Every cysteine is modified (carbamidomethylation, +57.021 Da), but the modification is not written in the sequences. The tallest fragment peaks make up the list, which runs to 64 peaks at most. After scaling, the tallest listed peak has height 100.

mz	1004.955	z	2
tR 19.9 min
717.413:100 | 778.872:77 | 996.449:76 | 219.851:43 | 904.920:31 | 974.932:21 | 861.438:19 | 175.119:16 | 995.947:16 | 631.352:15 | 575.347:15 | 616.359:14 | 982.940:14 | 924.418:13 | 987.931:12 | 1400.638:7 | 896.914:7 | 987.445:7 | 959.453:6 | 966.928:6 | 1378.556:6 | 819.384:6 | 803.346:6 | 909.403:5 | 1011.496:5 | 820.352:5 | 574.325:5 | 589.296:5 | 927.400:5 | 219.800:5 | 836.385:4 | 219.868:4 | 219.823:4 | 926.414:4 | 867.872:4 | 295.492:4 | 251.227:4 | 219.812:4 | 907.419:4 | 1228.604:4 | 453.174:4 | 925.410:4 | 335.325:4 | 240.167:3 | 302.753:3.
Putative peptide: AEHDRQTCHNELNQTR
Reliability: very strong, 99%
Modified residues: only the fixed ones; Theoretical neutral mass: 2007.8929 Da; Share of listed intensity explained: 42%; Cleavages seen: 8 of 15; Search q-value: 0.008; Neutral mass: 2007.895 Da; Residues whose order the peaks leave open: A1-E2, Q6-C8, H9-E11, L12-N13, Q14-T15
Annotation: y(1) = 175.119; b(4) = 453.174; y(5) = 631.352; y(12)++ = 778.872; b(13)++ = 803.346; y(13)++ = 836.385; y(14)++ = 904.920; parent-H2O++ = 995.947; parent-NH3++ = 996.449; y(8) = 1011.496; b(11) = 1378.556; y(11) = 1400.638

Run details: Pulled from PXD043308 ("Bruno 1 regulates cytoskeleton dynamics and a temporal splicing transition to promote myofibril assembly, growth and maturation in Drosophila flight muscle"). Sample: Drosophila melanogaster. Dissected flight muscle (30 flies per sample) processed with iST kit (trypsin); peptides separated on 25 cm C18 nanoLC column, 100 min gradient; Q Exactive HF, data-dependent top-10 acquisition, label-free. Conditions of this sample: material: flight muscle. Proteolysis: trypsin. Run on Q Exactive HF, fragmented with HCD.